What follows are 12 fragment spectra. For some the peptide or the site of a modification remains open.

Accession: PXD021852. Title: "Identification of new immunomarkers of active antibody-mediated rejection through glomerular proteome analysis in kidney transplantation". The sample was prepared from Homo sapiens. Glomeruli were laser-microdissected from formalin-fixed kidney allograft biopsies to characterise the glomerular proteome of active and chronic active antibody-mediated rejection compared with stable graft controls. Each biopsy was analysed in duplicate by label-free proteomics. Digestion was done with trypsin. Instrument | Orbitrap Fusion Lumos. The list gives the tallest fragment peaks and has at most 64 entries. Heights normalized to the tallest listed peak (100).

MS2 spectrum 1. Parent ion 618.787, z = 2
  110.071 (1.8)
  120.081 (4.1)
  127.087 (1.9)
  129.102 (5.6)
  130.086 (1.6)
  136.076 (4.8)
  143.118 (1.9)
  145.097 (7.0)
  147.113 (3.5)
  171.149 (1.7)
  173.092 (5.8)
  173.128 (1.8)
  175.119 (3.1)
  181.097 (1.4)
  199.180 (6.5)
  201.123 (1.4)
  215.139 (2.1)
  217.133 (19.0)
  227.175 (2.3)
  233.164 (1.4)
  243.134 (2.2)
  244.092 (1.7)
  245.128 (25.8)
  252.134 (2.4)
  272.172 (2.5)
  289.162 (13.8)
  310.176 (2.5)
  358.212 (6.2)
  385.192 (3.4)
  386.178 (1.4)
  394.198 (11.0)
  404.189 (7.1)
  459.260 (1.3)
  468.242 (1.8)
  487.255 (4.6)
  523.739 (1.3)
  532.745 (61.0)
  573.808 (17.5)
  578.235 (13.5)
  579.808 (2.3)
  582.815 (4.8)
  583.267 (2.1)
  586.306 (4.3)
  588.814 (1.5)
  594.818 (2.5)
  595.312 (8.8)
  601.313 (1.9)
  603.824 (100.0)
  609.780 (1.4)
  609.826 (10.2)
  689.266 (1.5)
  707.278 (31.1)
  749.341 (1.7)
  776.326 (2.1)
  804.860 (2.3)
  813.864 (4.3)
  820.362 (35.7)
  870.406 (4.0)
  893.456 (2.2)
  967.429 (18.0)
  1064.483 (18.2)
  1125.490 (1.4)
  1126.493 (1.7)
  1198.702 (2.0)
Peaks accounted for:
y1	175.119
y5	578.235
y6	707.278
y7	820.362
y8	967.429
y9	1064.483
y9 2+	532.745
y10 2+	583.267
b2	173.092
y6-H2O	689.266
y9-H2O 2+	523.739
b3-H2O	252.134
a2	145.097
precursor-H2O 2+	609.780
internal S(+27.99)GA	244.092
internal PFI	358.212
internal TPFI	459.260
internal PFIE	487.255
imm(F)	120.081
Ranking:
- ATPFIEC(+57.02)S(+27.99)GAR (85%)
- none of these (15%)
Monoisotopic mass: 1235.5605 Da | Bonds covered: 7 of 10

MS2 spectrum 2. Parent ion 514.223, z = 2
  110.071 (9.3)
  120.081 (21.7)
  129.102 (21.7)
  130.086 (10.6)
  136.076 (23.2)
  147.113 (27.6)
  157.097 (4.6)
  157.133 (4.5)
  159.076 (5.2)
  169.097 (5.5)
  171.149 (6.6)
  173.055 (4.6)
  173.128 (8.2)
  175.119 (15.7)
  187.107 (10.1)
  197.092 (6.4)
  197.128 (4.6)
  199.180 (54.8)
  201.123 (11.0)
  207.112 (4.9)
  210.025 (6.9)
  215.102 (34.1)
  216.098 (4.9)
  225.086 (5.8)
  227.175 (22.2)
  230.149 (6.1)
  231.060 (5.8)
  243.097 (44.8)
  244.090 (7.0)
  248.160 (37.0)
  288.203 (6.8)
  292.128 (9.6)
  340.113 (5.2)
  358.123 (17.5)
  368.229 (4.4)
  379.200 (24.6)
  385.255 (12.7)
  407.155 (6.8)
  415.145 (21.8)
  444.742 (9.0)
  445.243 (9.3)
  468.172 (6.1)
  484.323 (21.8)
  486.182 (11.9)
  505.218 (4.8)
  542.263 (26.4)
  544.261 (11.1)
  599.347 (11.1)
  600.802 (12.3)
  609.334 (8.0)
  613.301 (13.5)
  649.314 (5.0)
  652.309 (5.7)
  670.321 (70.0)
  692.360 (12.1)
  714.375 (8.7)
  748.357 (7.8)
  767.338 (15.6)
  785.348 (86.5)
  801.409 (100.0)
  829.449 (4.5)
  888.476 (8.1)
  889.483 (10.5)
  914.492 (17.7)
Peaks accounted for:
y1	147.113
y2	248.160
y3	379.200
y4	542.263
y5	613.301
y6	670.321
y7	785.348
b2	243.097
b3	358.123
b4	415.145
b5	486.182
y1-H2O	129.102
y1-NH3	130.086
y2-H2O	230.149
y6-H2O	652.309
y7-H2O	767.338
b2-H2O	225.086
b3-H2O	340.113
b5-H2O	468.172
a2	215.102
precursor-H2O 2+	505.218
internal DG	173.055
internal DGA	244.090
internal GAY	292.128
internal DGAY	407.155
imm(Y)	136.076
Ranking:
- (+27.99)-DVDGAYMTK (85%)
- none of these (15%)
Monoisotopic mass: 1026.4328 Da | Bonds covered: 7 of 8

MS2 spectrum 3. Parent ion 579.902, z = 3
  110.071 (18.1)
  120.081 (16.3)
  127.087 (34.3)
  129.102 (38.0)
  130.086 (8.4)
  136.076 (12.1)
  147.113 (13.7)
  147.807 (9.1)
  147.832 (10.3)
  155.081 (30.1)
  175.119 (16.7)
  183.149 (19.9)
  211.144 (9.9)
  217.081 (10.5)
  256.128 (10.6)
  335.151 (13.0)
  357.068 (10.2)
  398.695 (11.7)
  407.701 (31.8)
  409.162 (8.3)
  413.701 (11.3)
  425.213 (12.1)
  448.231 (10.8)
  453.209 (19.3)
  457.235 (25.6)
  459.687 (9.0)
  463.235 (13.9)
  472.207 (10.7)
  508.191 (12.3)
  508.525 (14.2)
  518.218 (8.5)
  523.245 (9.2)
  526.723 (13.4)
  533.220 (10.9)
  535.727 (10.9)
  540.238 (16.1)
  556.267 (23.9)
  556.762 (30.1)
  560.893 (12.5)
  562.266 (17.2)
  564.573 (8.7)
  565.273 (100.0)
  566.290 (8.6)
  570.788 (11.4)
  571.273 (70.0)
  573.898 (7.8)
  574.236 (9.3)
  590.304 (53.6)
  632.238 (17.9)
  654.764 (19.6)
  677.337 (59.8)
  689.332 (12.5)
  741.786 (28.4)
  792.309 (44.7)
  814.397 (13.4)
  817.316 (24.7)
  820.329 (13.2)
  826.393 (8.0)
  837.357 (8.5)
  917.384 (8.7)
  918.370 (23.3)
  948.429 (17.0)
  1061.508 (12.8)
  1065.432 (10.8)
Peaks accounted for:
y1	175.119
y2	335.151
y3	472.207
y4	632.238
y6	817.316
y6 2+	409.162
y7	918.370
y7 2+	459.687
y8	1065.432
y8 2+	533.220
y10 2+	654.764
y11 2+	741.786
y12 2+	792.309
y13 3+	560.893
b2	155.081
b3	256.128
b7	820.329
a2	127.087
precursor-H2O 3+	573.898
imm(H)	110.071
imm(F)	120.081
precursor-H2O 3+ M+1	574.236
Ranking:
- GPTC(+71.04)NEFTGQC(+57.02)HC(+57.02)R (90%)
Monoisotopic mass: 1736.6817 Da | Bonds covered: 11 of 13

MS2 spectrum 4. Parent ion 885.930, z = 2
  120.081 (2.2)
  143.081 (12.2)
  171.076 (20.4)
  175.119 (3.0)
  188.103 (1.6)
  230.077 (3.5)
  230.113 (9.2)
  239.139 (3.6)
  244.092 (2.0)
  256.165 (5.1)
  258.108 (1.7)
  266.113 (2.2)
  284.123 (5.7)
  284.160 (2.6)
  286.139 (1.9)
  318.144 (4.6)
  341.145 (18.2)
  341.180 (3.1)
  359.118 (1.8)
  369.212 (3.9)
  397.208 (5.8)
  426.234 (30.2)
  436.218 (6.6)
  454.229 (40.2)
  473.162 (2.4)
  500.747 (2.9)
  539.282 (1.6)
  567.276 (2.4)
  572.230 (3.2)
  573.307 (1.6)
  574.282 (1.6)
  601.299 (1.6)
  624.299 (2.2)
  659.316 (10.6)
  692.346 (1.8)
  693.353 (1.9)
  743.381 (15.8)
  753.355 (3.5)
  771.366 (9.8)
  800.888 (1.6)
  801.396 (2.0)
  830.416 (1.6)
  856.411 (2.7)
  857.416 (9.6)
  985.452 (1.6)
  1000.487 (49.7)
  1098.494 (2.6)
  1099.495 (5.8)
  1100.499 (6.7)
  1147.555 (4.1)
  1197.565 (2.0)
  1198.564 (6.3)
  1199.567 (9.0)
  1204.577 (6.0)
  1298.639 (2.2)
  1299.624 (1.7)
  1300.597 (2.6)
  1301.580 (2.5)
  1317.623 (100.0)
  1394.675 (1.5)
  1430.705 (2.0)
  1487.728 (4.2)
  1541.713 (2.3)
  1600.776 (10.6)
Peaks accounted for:
y1	175.119
y7	743.381
y8	830.416
y10	1000.487
y10 2+	500.747
y11	1147.555
y11 2+	574.282
y12	1204.577
y13	1317.623
y13 2+	659.316
y14	1430.705
y15	1487.728
y16	1600.776
y16 2+	800.888
y17 2+	857.416
b2	171.076
b3	284.123
b4	341.145
b5	454.229
b6	567.276
b7	624.299
b8	771.366
y13-H2O	1299.624
y13-NH3	1300.597
b3-H2O	266.113
b5-H2O	436.218
b8-H2O	753.355
a2	143.081
a5	426.234
a6	539.282
internal P(+15.99)GS	258.108
internal P(+15.99)GL	284.160
internal P(+15.99)GF	318.144
internal GLP(+15.99)G	341.180
internal P(+15.99)P(+15.99)GL	397.208
internal P(+15.99)GLP(+15.99)GF	601.299
imm(F)	120.081
y16 2+ M+1	801.396
Ranking:
- GP(+15.99)P(+15.99)GLP(+15.99)GFP(+15.99)GSP(+15.99)GPMGIR (70%)
- none of these (30%)

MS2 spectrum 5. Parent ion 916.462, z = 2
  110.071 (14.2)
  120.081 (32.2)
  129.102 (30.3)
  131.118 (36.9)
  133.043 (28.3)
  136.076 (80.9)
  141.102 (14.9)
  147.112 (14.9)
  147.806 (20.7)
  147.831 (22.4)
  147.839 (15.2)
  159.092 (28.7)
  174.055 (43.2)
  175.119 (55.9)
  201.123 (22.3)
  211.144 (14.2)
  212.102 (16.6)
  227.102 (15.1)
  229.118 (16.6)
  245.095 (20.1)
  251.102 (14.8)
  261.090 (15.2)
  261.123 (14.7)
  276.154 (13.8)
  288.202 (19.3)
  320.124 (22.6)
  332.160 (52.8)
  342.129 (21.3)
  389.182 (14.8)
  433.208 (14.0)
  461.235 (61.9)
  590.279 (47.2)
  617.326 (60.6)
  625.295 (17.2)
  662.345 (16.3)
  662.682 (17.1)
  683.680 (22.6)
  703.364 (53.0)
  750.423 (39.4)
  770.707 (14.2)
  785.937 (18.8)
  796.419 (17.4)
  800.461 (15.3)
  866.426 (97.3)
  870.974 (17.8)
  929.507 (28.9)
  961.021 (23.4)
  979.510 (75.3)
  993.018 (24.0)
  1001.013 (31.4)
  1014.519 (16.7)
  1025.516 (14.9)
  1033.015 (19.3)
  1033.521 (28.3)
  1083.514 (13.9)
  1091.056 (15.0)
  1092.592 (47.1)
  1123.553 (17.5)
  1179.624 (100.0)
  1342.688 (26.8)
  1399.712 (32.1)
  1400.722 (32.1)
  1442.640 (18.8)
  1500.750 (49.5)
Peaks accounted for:
y1	147.112
y2	276.154
y4	461.235
y5	590.279
y6	703.364
y7	866.426
y8	979.510
y9	1092.592
y10	1179.624
y11	1342.688
y12	1399.712
y13	1500.750
b2	332.160
b3	433.208
y1-H2O	129.102
internal SL	201.123
internal YS	251.102
internal W(+31.99)T	320.124
imm(Y)	136.076
imm(W)	159.092
y12 M+1	1400.722
Ranking:
- LW(+31.99)TGYSLLYLEGQEK (90%)
Monoisotopic mass: 1830.9040 Da | Bonds covered: 12 of 14

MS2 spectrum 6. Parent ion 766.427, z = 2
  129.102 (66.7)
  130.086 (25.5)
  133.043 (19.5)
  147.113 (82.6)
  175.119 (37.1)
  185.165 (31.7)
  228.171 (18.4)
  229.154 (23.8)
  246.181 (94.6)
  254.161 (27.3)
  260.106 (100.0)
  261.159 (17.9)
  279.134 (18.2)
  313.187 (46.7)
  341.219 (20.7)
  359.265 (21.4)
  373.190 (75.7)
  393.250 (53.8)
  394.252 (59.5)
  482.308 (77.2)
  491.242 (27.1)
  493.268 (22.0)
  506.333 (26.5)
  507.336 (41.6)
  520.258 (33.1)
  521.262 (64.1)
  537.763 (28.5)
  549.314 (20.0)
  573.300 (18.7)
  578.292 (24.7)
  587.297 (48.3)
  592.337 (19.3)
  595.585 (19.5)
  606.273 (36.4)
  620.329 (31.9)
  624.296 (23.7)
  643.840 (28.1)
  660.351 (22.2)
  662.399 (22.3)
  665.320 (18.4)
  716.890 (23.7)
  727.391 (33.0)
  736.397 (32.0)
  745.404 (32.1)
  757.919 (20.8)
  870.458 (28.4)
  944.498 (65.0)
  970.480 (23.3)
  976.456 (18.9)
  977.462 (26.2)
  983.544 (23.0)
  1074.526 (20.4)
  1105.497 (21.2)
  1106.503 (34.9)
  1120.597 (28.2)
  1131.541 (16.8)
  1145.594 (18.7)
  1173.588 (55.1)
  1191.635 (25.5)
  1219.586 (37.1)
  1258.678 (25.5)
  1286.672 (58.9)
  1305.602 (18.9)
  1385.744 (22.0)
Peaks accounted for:
y1	147.113
y2	246.181
y3	359.265
y8	870.458
y9	983.544
y10	1120.597
y11	1191.635
y12 2+	660.351
y13 2+	716.890
b3	341.219
b5	549.314
b6	662.399
b10	1074.526
b10 2+	537.763
b11	1173.588
b11 2+	587.297
b12	1286.672
b12 2+	643.840
b13	1385.744
y1-H2O	129.102
y1-NH3	130.086
y2-H2O	228.171
y2-NH3	229.154
b11-H2O 2+	578.292
a2	185.165
a11	1145.594
a12	1258.678
precursor-NH3 2+	757.919
internal LQA	313.187
Ranking:
- VLQAHISDTSVIVK with a sodium ion in place of a proton (+21.982 Da) (unlocalised) (90%)

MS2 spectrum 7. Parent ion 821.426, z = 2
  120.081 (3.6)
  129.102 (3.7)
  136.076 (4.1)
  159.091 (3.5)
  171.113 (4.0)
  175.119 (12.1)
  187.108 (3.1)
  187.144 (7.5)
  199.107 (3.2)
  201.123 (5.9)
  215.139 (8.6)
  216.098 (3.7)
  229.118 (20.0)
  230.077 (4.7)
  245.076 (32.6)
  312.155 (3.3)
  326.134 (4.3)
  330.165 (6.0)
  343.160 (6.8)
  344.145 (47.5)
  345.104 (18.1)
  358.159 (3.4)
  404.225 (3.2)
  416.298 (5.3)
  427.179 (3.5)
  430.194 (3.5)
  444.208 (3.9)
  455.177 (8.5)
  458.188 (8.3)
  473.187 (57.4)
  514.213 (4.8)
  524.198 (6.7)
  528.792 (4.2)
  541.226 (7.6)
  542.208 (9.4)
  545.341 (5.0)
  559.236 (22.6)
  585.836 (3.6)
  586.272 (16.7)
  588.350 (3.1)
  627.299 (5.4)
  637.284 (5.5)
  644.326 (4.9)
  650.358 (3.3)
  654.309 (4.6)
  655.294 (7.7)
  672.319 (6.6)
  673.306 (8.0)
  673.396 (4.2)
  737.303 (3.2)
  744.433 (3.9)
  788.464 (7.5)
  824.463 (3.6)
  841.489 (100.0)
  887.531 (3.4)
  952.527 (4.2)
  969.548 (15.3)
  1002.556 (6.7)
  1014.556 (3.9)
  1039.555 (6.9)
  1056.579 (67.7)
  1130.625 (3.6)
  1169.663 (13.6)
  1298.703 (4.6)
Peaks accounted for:
y1	175.119
y3	416.298
y4	545.341
y5	673.396
y6	744.433
y7	841.489
y8	969.548
y9	1056.579
y9 2+	528.792
y10	1169.663
y11	1298.703
b2	229.118
b3	344.145
b4	473.187
b5	586.272
b6	673.306
y7-NH3	824.463
y8-NH3	952.527
y9-NH3	1039.555
b3-H2O	326.134
b4-H2O	455.177
b6-H2O	655.294
a2	201.123
internal SQ	216.098
internal DE	245.076
internal EIS-H2O	312.155
internal EIS	330.165
internal LDE	358.159
Ranking:
- (+27.99)-SLDEISQPAQELKR (70%)
- S(+27.99)LDEISQPAQELKR (20%)

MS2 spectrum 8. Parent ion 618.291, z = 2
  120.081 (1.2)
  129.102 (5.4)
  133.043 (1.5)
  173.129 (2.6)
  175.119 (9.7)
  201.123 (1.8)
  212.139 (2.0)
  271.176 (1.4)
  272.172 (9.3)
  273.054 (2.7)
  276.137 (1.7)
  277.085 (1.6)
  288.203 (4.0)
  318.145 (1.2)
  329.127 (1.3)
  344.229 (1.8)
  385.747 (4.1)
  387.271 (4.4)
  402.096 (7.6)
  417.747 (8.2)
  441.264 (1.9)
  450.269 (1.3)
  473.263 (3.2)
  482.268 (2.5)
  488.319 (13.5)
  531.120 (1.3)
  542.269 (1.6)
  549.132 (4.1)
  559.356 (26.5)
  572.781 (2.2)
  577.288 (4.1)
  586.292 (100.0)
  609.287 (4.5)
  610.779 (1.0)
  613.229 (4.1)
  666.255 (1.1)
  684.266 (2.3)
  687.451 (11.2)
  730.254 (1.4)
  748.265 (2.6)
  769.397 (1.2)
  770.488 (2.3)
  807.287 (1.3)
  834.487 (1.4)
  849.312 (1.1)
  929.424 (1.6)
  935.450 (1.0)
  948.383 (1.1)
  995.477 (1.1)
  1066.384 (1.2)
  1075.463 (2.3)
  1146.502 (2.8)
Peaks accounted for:
y1	175.119
y2	288.203
y3	387.271
y4	488.319
y5	559.356
y6	687.451
y6 2+	344.229
y7	834.487
y7 2+	417.747
y8 2+	482.268
b2	273.054
b3	402.096
b4	549.132
b6	748.265
b7	849.312
b8	948.383
y2-NH3	271.176
y7-CH4SO	770.488
y7-CH4SO 2+	385.747
y8-CH4SO 2+	450.269
y8-H2O 2+	473.263
b4-H2O	531.120
b5-CH4SO	613.229
b6-CH4SO	684.266
b6-H2O	730.254
precursor-CH4SO 2+	586.292
precursor-H2O 2+	609.287
internal TV-CO	173.129
internal TV	201.123
internal M(+15.99)K	276.137
internal EM(+15.99)	277.085
Ranking:
- C(+39.99)EEM(+15.99)KATVIR (75%)
- none of these (25%)

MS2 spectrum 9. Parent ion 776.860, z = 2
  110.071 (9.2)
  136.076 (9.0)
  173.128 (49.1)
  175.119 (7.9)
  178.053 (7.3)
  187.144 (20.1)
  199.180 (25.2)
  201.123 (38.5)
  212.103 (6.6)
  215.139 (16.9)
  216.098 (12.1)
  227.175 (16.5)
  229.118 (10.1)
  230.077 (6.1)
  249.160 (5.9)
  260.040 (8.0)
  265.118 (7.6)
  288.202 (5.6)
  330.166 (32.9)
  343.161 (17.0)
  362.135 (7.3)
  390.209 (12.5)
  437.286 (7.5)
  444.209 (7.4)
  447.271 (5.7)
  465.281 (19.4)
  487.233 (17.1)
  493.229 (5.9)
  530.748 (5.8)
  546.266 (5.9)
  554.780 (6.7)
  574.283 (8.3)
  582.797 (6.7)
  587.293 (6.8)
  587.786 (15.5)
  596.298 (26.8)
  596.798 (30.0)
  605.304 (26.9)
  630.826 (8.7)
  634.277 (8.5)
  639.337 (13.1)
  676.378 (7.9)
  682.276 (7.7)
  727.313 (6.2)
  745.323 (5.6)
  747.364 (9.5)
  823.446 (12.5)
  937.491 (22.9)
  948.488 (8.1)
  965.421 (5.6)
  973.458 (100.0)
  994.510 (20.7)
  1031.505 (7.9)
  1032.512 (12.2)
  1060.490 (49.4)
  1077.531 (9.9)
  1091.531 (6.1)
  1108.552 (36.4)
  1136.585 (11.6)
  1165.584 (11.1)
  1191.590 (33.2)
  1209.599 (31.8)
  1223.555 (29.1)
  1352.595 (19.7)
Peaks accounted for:
y1	175.119
y4	390.209
y6	634.277
y7	747.364
y9	973.458
y9 2+	487.233
y10	1060.490
y10 2+	530.748
y11	1223.555
y12	1352.595
b2	201.123
b3	330.166
b4	493.229
a2	173.128
internal AGS	216.098
imm(Y)	136.076
Ranking:
- SIEYSPQ(+0.98)LEDAGSR (98%)
Monoisotopic mass: 1551.7053 Da | Bonds covered: 8 of 13

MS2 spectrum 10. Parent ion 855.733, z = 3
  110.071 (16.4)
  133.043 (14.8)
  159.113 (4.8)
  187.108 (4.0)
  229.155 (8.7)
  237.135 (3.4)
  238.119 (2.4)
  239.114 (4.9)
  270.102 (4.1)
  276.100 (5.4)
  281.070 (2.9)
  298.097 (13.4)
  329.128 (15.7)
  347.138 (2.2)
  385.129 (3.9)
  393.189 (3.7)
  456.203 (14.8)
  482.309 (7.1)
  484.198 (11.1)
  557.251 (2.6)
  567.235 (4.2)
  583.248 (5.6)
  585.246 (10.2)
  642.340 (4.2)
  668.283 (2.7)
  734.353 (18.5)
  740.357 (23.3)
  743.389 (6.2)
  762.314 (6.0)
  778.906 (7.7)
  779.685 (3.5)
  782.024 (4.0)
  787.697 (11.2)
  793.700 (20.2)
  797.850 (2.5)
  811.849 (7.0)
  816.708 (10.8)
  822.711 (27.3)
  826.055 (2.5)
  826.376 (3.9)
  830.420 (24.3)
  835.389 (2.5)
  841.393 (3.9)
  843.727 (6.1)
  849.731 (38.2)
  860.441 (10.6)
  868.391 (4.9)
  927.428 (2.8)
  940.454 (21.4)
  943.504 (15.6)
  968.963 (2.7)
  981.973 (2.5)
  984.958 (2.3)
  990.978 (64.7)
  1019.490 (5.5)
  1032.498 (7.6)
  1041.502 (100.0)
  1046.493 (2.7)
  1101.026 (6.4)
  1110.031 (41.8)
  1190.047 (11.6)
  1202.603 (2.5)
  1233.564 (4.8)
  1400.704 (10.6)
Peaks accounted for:
y2	229.155
y4	482.309
y5	642.340
y6	743.389
y7	830.420
y8	943.504
y10	1202.603
y12	1400.704
y13 2+	778.906
y14 2+	860.441
y15 2+	940.454
y16 2+	990.978
y17 2+	1041.502
y18 2+	1110.031
y18 3+	740.357
y19 2+	1190.047
y19 3+	793.700
y20 2+	1233.564
y20 3+	822.711
b2	187.108
b3	347.138
b4	484.198
b5	585.246
b9 2+	583.248
b12 2+	762.314
b13 2+	811.849
b14 2+	868.391
y16-H2O 2+	981.973
y17-H2O 2+	1032.498
y18-H2O 2+	1101.026
b3-H2O	329.128
b5-H2O	567.235
b6-H2O	668.283
a2	159.113
a4	456.203
a5	557.251
precursor-H2O 3+	849.731
internal HT	239.114
internal C(+57.02)H-CO	270.102
internal C(+57.02)H	298.097
internal SC(+57.02)H	385.129
imm(H)	110.071
imm(C(cam))	133.043
Ranking:
- VSC(+57.02)HTTC(+57.02)YRPTC(+57.02)VISTC(+57.02)PRPL (99%)
Monoisotopic mass: 2564.1756 Da | Bonds covered: 17 of 20 | Termini: one end was not made by the enzyme

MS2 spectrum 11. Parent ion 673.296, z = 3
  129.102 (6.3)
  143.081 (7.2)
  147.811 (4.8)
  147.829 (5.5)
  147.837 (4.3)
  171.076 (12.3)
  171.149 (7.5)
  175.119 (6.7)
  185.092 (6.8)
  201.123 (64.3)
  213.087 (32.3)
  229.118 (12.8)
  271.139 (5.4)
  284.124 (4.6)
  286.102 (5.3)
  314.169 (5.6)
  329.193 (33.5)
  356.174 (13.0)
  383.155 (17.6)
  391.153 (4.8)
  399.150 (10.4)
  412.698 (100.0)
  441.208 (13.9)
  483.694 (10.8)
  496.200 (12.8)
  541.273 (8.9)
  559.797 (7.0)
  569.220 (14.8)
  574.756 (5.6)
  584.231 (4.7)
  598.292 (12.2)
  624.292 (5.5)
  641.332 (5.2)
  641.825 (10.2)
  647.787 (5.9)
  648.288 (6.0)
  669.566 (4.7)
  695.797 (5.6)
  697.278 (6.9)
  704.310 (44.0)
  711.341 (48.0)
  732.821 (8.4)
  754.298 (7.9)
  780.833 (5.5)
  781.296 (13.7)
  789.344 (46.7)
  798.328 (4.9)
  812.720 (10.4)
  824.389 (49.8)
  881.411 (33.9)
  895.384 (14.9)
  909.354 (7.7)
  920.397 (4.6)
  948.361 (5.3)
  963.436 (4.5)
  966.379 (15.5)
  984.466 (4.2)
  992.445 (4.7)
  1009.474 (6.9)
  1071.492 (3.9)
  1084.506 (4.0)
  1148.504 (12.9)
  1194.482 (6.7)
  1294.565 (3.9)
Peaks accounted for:
y1	175.119
y3	329.193
y5	541.273
y5 2+	271.139
y6	598.292
y7	711.341
y7 2+	356.174
y8	824.389
y8 2+	412.698
y9	881.411
y9 2+	441.208
y10	1009.474
y13	1294.565
y13 2+	647.787
y14 2+	704.310
y15 2+	732.821
y16 2+	789.344
y18 2+	895.384
b2	229.118
b12	1194.482
y10-NH3	992.445
y14-NH3 2+	695.797
y16-NH3 2+	780.833
a2	201.123
internal P(+15.99)G-CO	143.081
internal P(+15.99)G	171.076
internal PD-CO	185.092
internal PD	213.087
internal P(+15.99)GP(+15.99)	284.124
internal DP(+15.99)G	286.102
internal PDP(+15.99)G	383.155
internal DP(+15.99)GP(+15.99)	399.150
internal PDP(+15.99)GP(+15.99)	496.200
internal P(+15.99)GP(+15.99)P(+15.99)GD	569.220
internal P(+15.99)P(+15.99)GDQG	584.231
y13 2+ M+1	648.288
Ranking:
- DIPDP(+15.99)GP(+15.99)P(+15.99)GDQGP(+15.99)P(+15.99)GPDGPR (75%)
- none of these (25%)

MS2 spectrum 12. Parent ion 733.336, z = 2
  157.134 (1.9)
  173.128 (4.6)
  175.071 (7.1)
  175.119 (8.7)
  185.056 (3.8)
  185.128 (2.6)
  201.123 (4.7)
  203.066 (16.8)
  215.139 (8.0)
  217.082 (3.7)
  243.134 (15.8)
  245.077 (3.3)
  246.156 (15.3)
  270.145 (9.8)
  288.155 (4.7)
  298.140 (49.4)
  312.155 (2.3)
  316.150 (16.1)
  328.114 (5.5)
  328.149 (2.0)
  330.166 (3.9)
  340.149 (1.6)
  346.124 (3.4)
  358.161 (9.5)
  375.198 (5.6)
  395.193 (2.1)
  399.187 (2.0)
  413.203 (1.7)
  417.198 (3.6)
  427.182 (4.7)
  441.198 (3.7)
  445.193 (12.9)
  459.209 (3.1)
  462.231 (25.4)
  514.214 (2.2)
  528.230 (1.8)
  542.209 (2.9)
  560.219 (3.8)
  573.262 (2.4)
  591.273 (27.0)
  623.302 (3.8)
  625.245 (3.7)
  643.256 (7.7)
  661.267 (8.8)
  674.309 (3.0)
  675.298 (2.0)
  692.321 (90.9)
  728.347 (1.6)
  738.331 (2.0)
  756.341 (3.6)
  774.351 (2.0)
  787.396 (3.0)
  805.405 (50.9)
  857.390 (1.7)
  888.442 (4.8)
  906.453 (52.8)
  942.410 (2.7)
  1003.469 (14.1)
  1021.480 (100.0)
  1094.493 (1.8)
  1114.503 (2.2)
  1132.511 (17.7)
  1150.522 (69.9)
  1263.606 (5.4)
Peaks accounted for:
y1	175.119
y2	246.156
y3	375.198
y4	462.231
y5	591.273
y6	692.321
y7	805.405
y8	906.453
y9	1021.480
y10	1150.522
y11	1263.606
b2	203.066
b3	316.150
b4	445.193
b5	560.219
b6	661.267
b7	774.351
y5-H2O	573.262
y6-H2O	674.309
y6-NH3	675.298
y7-H2O	787.396
y8-H2O	888.442
y9-H2O	1003.469
y10-H2O	1132.511
y11-H2O 2+	623.302
b2-H2O	185.056
b3-H2O	298.140
b4-H2O	427.182
b5-H2O	542.209
b6-H2O	643.256
b7-H2O	756.341
b8-H2O	857.390
a2	175.071
a3	288.155
a4	417.198
internal SL-CO	173.128
internal SL	201.123
internal TL	215.139
internal N(+0.98)T	217.082
internal LE	243.134
internal EN(+0.98)	245.077
internal SLE-H2O	312.155
internal EN(+0.98)T-H2O	328.114
internal SLE	330.166
internal LEN(+0.98)-H2O	340.149
internal EN(+0.98)T	346.124
internal LEN(+0.98)	358.161
internal LEN(+0.98)T	459.209
Ranking:
- DSLEN(+0.98)TLTESEAR (99%)
Monoisotopic mass: 1464.6580 Da | Bonds covered: 11 of 12